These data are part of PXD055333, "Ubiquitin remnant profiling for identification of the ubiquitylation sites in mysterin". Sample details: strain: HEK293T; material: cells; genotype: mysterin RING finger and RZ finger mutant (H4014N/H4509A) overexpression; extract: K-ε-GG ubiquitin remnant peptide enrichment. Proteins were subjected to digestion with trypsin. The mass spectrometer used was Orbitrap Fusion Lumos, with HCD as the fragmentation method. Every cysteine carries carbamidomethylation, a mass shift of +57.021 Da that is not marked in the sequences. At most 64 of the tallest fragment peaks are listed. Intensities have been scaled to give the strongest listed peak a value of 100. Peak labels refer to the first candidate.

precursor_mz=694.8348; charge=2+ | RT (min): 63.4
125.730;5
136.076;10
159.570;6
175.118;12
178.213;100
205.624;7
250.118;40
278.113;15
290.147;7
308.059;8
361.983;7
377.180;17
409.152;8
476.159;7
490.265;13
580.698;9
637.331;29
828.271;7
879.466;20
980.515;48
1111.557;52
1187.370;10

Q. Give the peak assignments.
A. 175.118 (y1 +R), 290.147 (y2 +D), 377.180 (y3 +S), 490.265 (y4 +L), 637.331 (y5 +F), 879.466 (y6 +K(+114.04)), 980.515 (y7 +T), 1111.557 (y8 +M), 278.113 (b2 +NY), 409.152 (b3 +M), 250.118 (a2), 136.076 (Y immonium)

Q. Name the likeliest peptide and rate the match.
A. NYMTK(+114.04)FLSDR
Est. probability: 99%
Close rivals: none close

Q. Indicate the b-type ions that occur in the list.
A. b2 and b3.

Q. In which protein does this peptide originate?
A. Cystathionine beta-synthase (CBS, P35520), residues 380 to 389.

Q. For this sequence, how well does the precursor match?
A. Calculated m/z 694.8350 implies an error of -0.3 ppm.

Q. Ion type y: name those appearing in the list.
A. y1, y2, y3, y4, y5, y6, y7 and y8.